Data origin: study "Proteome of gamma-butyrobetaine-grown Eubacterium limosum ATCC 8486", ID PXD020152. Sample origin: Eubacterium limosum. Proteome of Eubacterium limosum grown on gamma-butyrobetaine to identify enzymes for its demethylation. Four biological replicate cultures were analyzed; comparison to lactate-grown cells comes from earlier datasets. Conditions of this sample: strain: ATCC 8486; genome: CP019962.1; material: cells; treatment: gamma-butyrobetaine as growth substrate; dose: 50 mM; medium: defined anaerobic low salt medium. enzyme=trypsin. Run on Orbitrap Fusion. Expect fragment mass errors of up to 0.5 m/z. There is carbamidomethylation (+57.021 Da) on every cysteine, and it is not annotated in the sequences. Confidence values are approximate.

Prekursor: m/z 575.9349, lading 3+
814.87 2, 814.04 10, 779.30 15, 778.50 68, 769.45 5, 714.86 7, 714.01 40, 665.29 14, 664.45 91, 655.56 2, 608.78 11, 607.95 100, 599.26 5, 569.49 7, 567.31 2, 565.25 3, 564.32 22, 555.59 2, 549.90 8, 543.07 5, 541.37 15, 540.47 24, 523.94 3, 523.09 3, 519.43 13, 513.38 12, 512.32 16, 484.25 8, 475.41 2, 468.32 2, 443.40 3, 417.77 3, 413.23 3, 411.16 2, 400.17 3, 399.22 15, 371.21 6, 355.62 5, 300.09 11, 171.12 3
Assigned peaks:
355.62  y6^2+
564.32  y9^2+
607.95  y10^2+
664.45  y11^2+
714.01  y12^2+
778.50  y13^2+
519.43  y13^3+
814.04  y14^2+
171.12  b2
300.09  b3
399.22  b4
512.32  b5
400.17  b4 iso1
Hits:
1) VAEVISCEQHPDADR (confidence 99%)
PTMs: only the fixed ones
Formula: C70H112N22O27S
Calculated mass: 1724.7788 Da
Mass error: +2.4 ppm
Explained intensity: 69%
Bond coverage: 7 of 14
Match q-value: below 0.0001
Measured neutral mass: 1724.783 Da
Order not shown by the fragments: C7-Q9, H10-R15